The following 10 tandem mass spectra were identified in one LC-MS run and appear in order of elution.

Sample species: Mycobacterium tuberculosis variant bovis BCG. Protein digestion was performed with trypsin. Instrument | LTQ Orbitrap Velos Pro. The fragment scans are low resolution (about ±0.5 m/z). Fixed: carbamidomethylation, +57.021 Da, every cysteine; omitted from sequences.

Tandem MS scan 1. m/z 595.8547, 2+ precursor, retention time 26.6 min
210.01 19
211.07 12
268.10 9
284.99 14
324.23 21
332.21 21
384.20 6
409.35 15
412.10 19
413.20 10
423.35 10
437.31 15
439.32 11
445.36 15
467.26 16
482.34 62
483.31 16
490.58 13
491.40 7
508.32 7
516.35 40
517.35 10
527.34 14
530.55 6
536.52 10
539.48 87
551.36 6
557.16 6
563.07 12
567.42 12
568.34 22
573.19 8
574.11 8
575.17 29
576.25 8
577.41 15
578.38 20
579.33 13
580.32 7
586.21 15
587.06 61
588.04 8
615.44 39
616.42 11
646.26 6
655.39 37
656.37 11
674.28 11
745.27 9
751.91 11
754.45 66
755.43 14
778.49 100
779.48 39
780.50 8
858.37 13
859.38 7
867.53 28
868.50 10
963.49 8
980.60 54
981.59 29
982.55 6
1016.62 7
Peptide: LPLIVQNTHR (99%)
Marked peaks:
210.01 19 none
211.07 12 none
268.10 9 none
284.99 14 none
324.23 21 b3
332.21 21 none
384.20 6 none
409.35 15 a4
412.10 19 none
413.20 10 none
423.35 10 none
437.31 15 b4
439.32 11 none
445.36 15 none
467.26 16 none
482.34 62 none
483.31 16 none
490.58 13 none
491.40 7 none
508.32 7 none
516.35 40 none
517.35 10 none
527.34 14 y4
530.55 6 y9-H2O²⁺
536.52 10 b5
539.48 87 y9²⁺
551.36 6 none
557.16 6 none
563.07 12 none
567.42 12 none
568.34 22 none
573.19 8 none
574.11 8 none
575.17 29 none
576.25 8 none
577.41 15 none
578.38 20 none
579.33 13 none
580.32 7 none
586.21 15 none
587.06 61 precursor-H2O²⁺
588.04 8 none
615.44 39 none
616.42 11 none
646.26 6 none
655.39 37 y5
656.37 11 y5 13C
674.28 11 none
745.27 9 none
751.91 11 none
754.45 66 y6
755.43 14 y6 13C
778.49 100 b7
779.48 39 b7 13C
780.50 8 none
858.37 13 none
859.38 7 none
867.53 28 y7
868.50 10 y7 13C
963.49 8 none
980.60 54 y8
981.59 29 y8 13C
982.55 6 none
1016.62 7 b9

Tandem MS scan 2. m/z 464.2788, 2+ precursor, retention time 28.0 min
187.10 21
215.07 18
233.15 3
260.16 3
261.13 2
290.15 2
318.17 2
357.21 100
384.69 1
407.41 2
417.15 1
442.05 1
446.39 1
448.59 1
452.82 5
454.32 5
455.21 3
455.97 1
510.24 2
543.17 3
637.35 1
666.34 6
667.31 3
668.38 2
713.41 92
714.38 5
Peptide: TLPAAVDLK (90%)
Marked peaks:
187.10 21 a2
215.07 18 b2
233.15 3 none
260.16 3 y2
261.13 2 none
290.15 2 none
318.17 2 none
357.21 100 y7²⁺
384.69 1 none
407.41 2 none
417.15 1 none
442.05 1 none
446.39 1 none
448.59 1 none
452.82 5 none
454.32 5 b5
455.21 3 none
455.97 1 none
510.24 2 none
543.17 3 none
637.35 1 none
666.34 6 none
667.31 3 none
668.38 2 none
713.41 92 y7
714.38 5 y7 13C

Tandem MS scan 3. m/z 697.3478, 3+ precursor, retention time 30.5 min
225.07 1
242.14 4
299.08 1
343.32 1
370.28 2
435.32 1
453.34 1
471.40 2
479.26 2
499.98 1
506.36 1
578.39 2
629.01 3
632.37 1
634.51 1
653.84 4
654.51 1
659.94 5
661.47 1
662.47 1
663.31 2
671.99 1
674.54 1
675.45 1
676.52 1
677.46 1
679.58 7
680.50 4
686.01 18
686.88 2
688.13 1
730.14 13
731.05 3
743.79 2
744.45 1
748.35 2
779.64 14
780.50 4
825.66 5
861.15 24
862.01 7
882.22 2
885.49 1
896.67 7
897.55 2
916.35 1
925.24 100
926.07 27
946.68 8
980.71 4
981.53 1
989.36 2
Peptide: LQGAYVSDEEIHAVVTACK (99%)
Marked peaks:
225.07 1 none
242.14 4 b2
299.08 1 none
343.32 1 none
370.28 2 none
435.32 1 none
453.34 1 none
471.40 2 none
479.26 2 none
499.98 1 none
506.36 1 none
578.39 2 none
629.01 3 y11²⁺
632.37 1 none
634.51 1 none
653.84 4 none
654.51 1 none
659.94 5 y18³⁺
661.47 1 none
662.47 1 none
663.31 2 none
671.99 1 none
674.54 1 none
675.45 1 none
676.52 1 none
677.46 1 none
679.58 7 none
680.50 4 none
686.01 18 y12²⁺
686.88 2 none
688.13 1 none
730.14 13 y13²⁺
731.05 3 none
743.79 2 none
744.45 1 none
748.35 2 none
779.64 14 y14²⁺
780.50 4 none
825.66 5 none
861.15 24 y15²⁺
862.01 7 none
882.22 2 none
885.49 1 none
896.67 7 y16²⁺
897.55 2 none
916.35 1 none
925.24 100 y17²⁺
926.07 27 none
946.68 8 none
980.71 4 none
981.53 1 none
989.36 2 none

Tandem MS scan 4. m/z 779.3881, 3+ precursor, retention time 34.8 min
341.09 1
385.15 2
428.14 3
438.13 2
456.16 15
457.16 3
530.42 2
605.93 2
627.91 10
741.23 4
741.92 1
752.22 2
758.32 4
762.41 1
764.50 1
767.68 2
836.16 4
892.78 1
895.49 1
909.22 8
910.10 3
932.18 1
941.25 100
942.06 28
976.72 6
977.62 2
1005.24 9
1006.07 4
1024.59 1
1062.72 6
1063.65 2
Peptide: DPDGAPIVM[+15.9949]VDSVEHLDLIER (99%)
Marked peaks:
341.09 1 none
385.15 2 none
428.14 3 a5
438.13 2 b5-H2O
456.16 15 b5
457.16 3 b5 13C
530.42 2 none
605.93 2 none
627.91 10 y16³⁺
741.23 4 none
741.92 1 none
752.22 2 none
758.32 4 y6
762.41 1 none
764.50 1 none
767.68 2 none
836.16 4 y14²⁺
892.78 1 none
895.49 1 none
909.22 8 none
910.10 3 none
932.18 1 none
941.25 100 y16²⁺
942.06 28 none
976.72 6 y17²⁺
977.62 2 none
1005.24 9 y18²⁺
1006.07 4 none
1024.59 1 none
1062.72 6 y19²⁺
1063.65 2 none

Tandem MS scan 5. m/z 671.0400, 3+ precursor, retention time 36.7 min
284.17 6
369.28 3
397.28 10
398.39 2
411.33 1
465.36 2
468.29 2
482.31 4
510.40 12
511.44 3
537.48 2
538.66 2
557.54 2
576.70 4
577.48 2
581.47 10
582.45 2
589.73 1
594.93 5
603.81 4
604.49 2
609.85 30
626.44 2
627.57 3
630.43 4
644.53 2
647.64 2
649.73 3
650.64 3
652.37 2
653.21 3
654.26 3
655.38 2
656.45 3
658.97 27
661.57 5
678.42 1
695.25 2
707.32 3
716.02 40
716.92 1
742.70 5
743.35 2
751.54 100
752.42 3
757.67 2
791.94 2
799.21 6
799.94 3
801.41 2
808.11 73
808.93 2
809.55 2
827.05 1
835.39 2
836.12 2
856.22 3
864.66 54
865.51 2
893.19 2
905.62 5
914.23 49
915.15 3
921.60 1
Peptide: AIVLLANGADTYAHELLAR (99%)
Marked peaks:
284.17 6 b3
369.28 3 none
397.28 10 b4
398.39 2 b4 13C
411.33 1 none
465.36 2 none
468.29 2 none
482.31 4 none
510.40 12 b5
511.44 3 b5 13C
537.48 2 none
538.66 2 none
557.54 2 none
576.70 4 none
577.48 2 none
581.47 10 b6
582.45 2 b6 13C
589.73 1 none
594.93 5 y10²⁺
603.81 4 none
604.49 2 none
609.85 30 y17³⁺
626.44 2 none
627.57 3 none
630.43 4 y11²⁺
644.53 2 none
647.64 2 none
649.73 3 none
650.64 3 none
652.37 2 none
653.21 3 none
654.26 3 none
655.38 2 none
656.45 3 none
658.97 27 y12²⁺
661.57 5 none
678.42 1 none
695.25 2 none
707.32 3 none
716.02 40 y13²⁺
716.92 1 none
742.70 5 none
743.35 2 none
751.54 100 y14²⁺
752.42 3 none
757.67 2 none
791.94 2 none
799.21 6 none
799.94 3 none
801.41 2 none
808.11 73 y15²⁺
808.93 2 none
809.55 2 none
827.05 1 none
835.39 2 none
836.12 2 none
856.22 3 none
864.66 54 y16²⁺
865.51 2 none
893.19 2 none
905.62 5 none
914.23 49 y17²⁺
915.15 3 none
921.60 1 none

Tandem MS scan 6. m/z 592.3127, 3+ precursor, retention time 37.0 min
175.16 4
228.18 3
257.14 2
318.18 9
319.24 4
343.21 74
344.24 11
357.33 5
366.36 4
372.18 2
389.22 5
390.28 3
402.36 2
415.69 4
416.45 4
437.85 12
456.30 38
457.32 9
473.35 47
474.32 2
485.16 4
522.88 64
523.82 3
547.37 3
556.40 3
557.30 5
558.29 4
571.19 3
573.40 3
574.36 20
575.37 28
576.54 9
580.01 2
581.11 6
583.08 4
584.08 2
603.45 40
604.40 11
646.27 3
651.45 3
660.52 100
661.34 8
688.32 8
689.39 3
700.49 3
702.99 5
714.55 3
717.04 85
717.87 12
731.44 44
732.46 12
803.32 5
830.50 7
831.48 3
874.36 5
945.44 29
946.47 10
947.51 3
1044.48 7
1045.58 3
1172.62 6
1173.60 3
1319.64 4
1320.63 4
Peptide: VM[+15.9949]AADAIDAAVQFIPAR (99%)
Marked peaks:
175.16 4 y1
228.18 3 y2-H2O
257.14 2 none
318.18 9 b3
319.24 4 none
343.21 74 y3
344.24 11 none
357.33 5 none
366.36 4 y6²⁺
372.18 2 none
389.22 5 b4
390.28 3 none
402.36 2 b8²⁺
415.69 4 none
416.45 4 none
437.85 12 b9²⁺
456.30 38 y4
457.32 9 y4 13C
473.35 47 b10²⁺
474.32 2 none
485.16 4 none
522.88 64 b11²⁺
523.82 3 none
547.37 3 none
556.40 3 none
557.30 5 b6-H2O
558.29 4 none
571.19 3 none
573.40 3 none
574.36 20 none
575.37 28 b6
576.54 9 b6 13C
580.01 2 none
581.11 6 none
583.08 4 none
584.08 2 none
603.45 40 y5
604.40 11 y5 13C
646.27 3 none
651.45 3 b13-H2O²⁺
660.52 100 b13²⁺
661.34 8 none
688.32 8 b7
689.39 3 b7 13C
700.49 3 none
702.99 5 none
714.55 3 none
717.04 85 b14²⁺
717.87 12 none
731.44 44 y6
732.46 12 y6 13C
803.32 5 b8
830.50 7 y7
831.48 3 y7 13C
874.36 5 b9
945.44 29 b10
946.47 10 b10 13C
947.51 3 none
1044.48 7 b11
1045.58 3 b11 13C
1172.62 6 b12
1173.60 3 b12 13C
1319.64 4 b13
1320.63 4 none

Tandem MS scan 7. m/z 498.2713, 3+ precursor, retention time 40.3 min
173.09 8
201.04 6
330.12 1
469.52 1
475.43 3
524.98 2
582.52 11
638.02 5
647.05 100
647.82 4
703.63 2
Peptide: SLEDVFLDLTGRK (90%)
Marked peaks:
173.09 8 a2
201.04 6 b2
330.12 1 b3
469.52 1 none
475.43 3 y8²⁺
524.98 2 y9²⁺
582.52 11 y10²⁺
638.02 5 y11-H2O²⁺
647.05 100 y11²⁺
647.82 4 none
703.63 2 none

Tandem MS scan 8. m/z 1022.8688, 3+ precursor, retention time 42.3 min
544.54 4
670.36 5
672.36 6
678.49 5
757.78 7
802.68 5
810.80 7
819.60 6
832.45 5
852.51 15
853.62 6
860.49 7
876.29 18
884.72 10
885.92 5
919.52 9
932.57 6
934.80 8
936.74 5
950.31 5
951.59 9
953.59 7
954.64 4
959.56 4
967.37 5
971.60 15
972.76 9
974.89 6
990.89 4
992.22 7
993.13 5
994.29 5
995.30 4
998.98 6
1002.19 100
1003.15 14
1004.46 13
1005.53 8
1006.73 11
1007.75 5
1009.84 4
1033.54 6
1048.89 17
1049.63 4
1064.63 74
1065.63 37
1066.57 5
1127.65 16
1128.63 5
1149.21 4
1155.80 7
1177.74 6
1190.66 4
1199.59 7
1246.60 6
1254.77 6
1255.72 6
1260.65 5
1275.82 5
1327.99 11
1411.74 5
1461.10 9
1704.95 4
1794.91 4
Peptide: ADILGSLSDVGVFETAEGQLPDPGPIELVK (90%)
Marked peaks:
544.54 4 none
670.36 5 b7
672.36 6 none
678.49 5 none
757.78 7 none
802.68 5 none
810.80 7 none
819.60 6 none
832.45 5 y16²⁺
852.51 15 y8
853.62 6 y8 13C
860.49 7 none
876.29 18 none
884.72 10 none
885.92 5 none
919.52 9 none
932.57 6 none
934.80 8 none
936.74 5 none
950.31 5 none
951.59 9 none
953.59 7 b10-H2O
954.64 4 b10-H2O 13C
959.56 4 none
967.37 5 none
971.60 15 b10
972.76 9 b10 13C
974.89 6 none
990.89 4 none
992.22 7 none
993.13 5 none
994.29 5 none
995.30 4 none
998.98 6 none
1002.19 100 b20²⁺
1003.15 14 none
1004.46 13 none
1005.53 8 none
1006.73 11 none
1007.75 5 none
1009.84 4 none
1033.54 6 none
1048.89 17 y20²⁺
1049.63 4 none
1064.63 74 y10
1065.63 37 y10 13C
1066.57 5 none
1127.65 16 b12
1128.63 5 b12 13C
1149.21 4 none
1155.80 7 y22²⁺
1177.74 6 y11
1190.66 4 none
1199.59 7 none
1246.60 6 none
1254.77 6 none
1255.72 6 none
1260.65 5 none
1275.82 5 none
1327.99 11 y26²⁺
1411.74 5 none
1461.10 9 b29²⁺
1704.95 4 b17
1794.91 4 none

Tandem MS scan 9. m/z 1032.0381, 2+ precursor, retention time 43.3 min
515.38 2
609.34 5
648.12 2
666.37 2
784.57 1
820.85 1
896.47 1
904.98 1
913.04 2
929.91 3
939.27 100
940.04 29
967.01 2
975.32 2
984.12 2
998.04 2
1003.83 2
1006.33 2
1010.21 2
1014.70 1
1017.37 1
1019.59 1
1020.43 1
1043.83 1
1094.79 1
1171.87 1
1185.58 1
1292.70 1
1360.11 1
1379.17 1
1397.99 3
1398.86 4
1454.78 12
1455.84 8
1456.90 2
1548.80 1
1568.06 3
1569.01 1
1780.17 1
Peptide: DAPPDIGPEELTELALGLGR (90%)
Marked peaks:
515.38 2 y5
609.34 5 b6
648.12 2 none
666.37 2 none
784.57 1 none
820.85 1 none
896.47 1 none
904.98 1 none
913.04 2 none
929.91 3 none
939.27 100 y18²⁺
940.04 29 none
967.01 2 none
975.32 2 none
984.12 2 none
998.04 2 none
1003.83 2 none
1006.33 2 none
1010.21 2 none
1014.70 1 none
1017.37 1 none
1019.59 1 none
1020.43 1 none
1043.83 1 none
1094.79 1 none
1171.87 1 none
1185.58 1 none
1292.70 1 none
1360.11 1 none
1379.17 1 none
1397.99 3 y13
1398.86 4 none
1454.78 12 y14
1455.84 8 y14 13C
1456.90 2 none
1548.80 1 none
1568.06 3 y15
1569.01 1 y15 13C
1780.17 1 none

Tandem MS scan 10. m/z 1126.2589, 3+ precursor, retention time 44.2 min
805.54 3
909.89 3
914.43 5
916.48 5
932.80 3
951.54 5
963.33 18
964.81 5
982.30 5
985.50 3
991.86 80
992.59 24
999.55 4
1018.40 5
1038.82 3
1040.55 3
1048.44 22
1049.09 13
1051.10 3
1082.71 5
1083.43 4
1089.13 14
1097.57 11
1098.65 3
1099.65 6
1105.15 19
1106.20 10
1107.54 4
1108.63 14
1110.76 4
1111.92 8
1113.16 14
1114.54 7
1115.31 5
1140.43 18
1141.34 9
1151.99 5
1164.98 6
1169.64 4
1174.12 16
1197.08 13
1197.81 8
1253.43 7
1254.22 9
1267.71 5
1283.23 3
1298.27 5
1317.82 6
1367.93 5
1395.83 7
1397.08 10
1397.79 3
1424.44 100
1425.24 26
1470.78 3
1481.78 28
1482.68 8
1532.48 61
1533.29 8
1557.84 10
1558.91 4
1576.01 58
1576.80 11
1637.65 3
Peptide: NLSTDPDELIALLGPVLADRPAFTGQPTDALR (90%)
Marked peaks:
805.54 3 none
909.89 3 none
914.43 5 y17²⁺
916.48 5 none
932.80 3 none
951.54 5 none
963.33 18 y18²⁺
964.81 5 none
982.30 5 none
985.50 3 b9
991.86 80 y19²⁺
992.59 24 none
999.55 4 none
1018.40 5 none
1038.82 3 none
1040.55 3 none
1048.44 22 y20²⁺
1049.09 13 none
1051.10 3 none
1082.71 5 none
1083.43 4 none
1089.13 14 none
1097.57 11 none
1098.65 3 none
1099.65 6 none
1105.15 19 none
1106.20 10 none
1107.54 4 none
1108.63 14 none
1110.76 4 none
1111.92 8 none
1113.16 14 none
1114.54 7 none
1115.31 5 none
1140.43 18 y22²⁺
1141.34 9 none
1151.99 5 none
1164.98 6 none
1169.64 4 b11
1174.12 16 none
1197.08 13 y23²⁺
1197.81 8 none
1253.43 7 y24²⁺
1254.22 9 none
1267.71 5 none
1283.23 3 none
1298.27 5 none
1317.82 6 y25²⁺
1367.93 5 none
1395.83 7 b13
1397.08 10 none
1397.79 3 none
1424.44 100 none
1425.24 26 none
1470.78 3 none
1481.78 28 y28²⁺
1482.68 8 none
1532.48 61 none
1533.29 8 none
1557.84 10 none
1558.91 4 none
1576.01 58 none
1576.80 11 none
1637.65 3 none